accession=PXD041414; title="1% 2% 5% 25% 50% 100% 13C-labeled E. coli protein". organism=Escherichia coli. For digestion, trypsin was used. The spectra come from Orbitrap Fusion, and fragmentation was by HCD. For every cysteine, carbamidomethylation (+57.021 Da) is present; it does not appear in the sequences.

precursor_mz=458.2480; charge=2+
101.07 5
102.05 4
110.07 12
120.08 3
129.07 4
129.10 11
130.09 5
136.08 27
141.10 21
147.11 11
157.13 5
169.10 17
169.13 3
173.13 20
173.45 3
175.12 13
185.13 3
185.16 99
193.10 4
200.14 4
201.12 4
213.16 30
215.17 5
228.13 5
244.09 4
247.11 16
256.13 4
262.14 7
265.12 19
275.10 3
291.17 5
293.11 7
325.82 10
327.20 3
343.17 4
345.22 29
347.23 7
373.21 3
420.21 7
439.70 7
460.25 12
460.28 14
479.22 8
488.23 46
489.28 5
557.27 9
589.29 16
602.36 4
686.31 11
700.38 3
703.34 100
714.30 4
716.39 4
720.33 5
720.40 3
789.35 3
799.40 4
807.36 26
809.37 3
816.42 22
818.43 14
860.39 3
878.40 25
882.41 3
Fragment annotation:
102.05,imm(E)
175.12,y1
185.16,a2
200.14,LN-CO internal
213.16,b2
228.13,LN internal
244.09,NE internal
327.20,b3
345.22,y3
460.25,y4
589.29,y5
686.31,y6-NH3
703.34,y6
799.40,y7-NH3
816.42,y7
Ranked matches:
1. VLNEDGLR (0.99)
Molecular formula: C38H66N12O14
Mass error: -0.8 ppm
Explained intensity: 44%
Bonds covered: 6 of 7
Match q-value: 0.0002
Organism: Escherichia coli
Stretches of unproven order: G6-L7